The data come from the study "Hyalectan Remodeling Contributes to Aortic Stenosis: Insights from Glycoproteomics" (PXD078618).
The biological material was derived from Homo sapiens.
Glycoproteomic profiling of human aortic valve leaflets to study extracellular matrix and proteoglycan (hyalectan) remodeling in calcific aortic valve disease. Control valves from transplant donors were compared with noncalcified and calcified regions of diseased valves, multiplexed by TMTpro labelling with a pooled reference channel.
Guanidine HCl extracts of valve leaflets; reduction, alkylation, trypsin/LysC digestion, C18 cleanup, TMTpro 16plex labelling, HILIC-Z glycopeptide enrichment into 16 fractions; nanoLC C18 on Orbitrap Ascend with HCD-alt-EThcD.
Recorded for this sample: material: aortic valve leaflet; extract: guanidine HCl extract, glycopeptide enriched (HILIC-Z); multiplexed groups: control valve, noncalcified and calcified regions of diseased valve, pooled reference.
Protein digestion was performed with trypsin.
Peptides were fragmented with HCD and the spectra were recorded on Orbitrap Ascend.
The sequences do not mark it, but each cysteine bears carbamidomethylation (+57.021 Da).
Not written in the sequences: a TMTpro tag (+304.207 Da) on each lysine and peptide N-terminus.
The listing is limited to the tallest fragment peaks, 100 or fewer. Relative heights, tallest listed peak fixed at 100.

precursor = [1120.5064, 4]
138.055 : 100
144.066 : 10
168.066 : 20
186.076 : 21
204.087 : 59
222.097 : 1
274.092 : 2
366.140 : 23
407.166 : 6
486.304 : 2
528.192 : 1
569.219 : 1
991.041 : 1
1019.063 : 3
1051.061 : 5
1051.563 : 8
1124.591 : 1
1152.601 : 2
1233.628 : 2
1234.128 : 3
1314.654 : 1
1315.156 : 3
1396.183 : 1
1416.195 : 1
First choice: unknown